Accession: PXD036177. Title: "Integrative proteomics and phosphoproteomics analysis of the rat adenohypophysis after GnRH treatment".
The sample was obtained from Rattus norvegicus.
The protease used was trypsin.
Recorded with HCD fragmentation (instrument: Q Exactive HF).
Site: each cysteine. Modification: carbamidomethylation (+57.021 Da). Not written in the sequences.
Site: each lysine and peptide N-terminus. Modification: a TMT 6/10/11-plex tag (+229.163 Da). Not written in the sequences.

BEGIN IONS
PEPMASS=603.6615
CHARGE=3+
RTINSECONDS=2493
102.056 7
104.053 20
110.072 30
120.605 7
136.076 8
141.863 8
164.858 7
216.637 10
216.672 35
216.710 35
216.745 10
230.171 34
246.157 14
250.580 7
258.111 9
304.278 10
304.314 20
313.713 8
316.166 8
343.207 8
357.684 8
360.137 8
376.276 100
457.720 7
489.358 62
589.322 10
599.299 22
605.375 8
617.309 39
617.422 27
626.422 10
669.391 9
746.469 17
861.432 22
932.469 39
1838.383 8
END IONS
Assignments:
* 376.276 = y1
* 489.358 = y2
* 617.422 = y3
* 746.469 = y4
* 617.309 = b4
* 861.432 = b6
* 932.469 = b7
* 599.299 = b4-H2O
* 258.111 = int(EQ)
* 316.166 = int(PFA)
* 102.056 = imm. E
* 104.053 = imm. M
* 230.171 = cleaved tag
Putative IDs:
- QDGSPFAMEQIK, 99%
Modifications: only the fixed ones | Elemental formula: C74[13C]8H131N17[15N]2O24S | Theoretical neutral mass: 1807.9544 Da | Error: +4.6 ppm | Share of listed intensity explained: 59% | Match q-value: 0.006 | Taxon: Rattus norvegicus | Precursor neutral mass: 1807.963 Da | Order not shown by the fragments: Q1-S4, P5-F6